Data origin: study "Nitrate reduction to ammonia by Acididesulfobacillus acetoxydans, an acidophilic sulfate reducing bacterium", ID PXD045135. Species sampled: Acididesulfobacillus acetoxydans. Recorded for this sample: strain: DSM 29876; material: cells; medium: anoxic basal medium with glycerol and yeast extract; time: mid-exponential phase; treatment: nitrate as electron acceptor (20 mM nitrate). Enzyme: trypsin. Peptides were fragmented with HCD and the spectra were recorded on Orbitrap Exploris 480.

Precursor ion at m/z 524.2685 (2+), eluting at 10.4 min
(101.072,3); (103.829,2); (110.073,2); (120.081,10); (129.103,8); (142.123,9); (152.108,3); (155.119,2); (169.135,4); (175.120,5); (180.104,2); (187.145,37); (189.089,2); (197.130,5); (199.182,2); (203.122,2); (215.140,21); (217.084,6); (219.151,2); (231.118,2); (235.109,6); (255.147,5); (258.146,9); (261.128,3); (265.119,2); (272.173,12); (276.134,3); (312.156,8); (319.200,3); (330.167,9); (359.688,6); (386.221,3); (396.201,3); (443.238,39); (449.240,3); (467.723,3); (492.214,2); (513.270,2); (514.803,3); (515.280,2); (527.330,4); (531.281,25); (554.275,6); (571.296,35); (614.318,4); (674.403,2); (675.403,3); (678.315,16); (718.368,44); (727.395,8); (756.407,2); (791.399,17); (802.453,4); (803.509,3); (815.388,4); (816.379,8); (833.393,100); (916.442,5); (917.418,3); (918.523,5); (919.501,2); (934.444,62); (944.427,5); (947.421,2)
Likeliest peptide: ITDFQGNPR, probability 0.99
Error: +7.6 ppm; Matched intensity: 70%; Bond coverage: 8 of 8; Protein match: Glutamine--fructose-6-phosphate aminotransferase [isomerizing] (glmS, A0A8S0VW29); Organism: Acididesulfobacillus acetoxydans; Neutral mass: 1046.522 Da
Identified fragments:
(101.072,3) imm(Q); (103.829,2) ?; (110.073,2) ?; (120.081,10) imm(F); (129.103,8) ?; (142.123,9) ?; (152.108,3) ?; (155.119,2) ?; (169.135,4) ?; (175.120,5) y(1); (180.104,2) ?; (187.145,37) a(2); (189.089,2) int(TD-CO); (197.130,5) b(2)-H2O; (199.182,2) ?; (203.122,2) ?; (215.140,21) b(2); (217.084,6) int(TD); (219.151,2) ?; (231.118,2) ?; (235.109,6) ?; (255.147,5) y(2)-NH3; (258.146,9) ?; (261.128,3) ?; (265.119,2) ?; (272.173,12) y(2); (276.134,3) int(FQ); (312.156,8) b(3)-H2O; (319.200,3) ?; (330.167,9) b(3); (359.688,6) y(6)(2+); (386.221,3) y(3); (396.201,3) ?; (443.238,39) y(4); (449.240,3) ?; (467.723,3) y(8)(2+); (492.214,2) int(TDFQ); (513.270,2) ?; (514.803,3) ?; (515.280,2) ?; (527.330,4) ?; (531.281,25) ?; (554.275,6) y(5)-NH3; (571.296,35) y(5); (614.318,4) ?; (674.403,2) ?; (675.403,3) ?; (678.315,16) ?; (718.368,44) y(6); (727.395,8) ?; (756.407,2) ?; (791.399,17) ?; (802.453,4) ?; (803.509,3) ?; (815.388,4) y(7)-H2O; (816.379,8) ?; (833.393,100) y(7); (916.442,5) y(8)-H2O; (917.418,3) y(8)-NH3; (918.523,5) ?; (919.501,2) ?; (934.444,62) y(8); (944.427,5) ?; (947.421,2) ?
Further peaks fit a co-eluting peptide: SGIIM(+15.99)PDTAK [z=2] - b(3) 258.146, y(3) 319.200, y(5) 531.281, y(6) 678.315, y(7) 791.399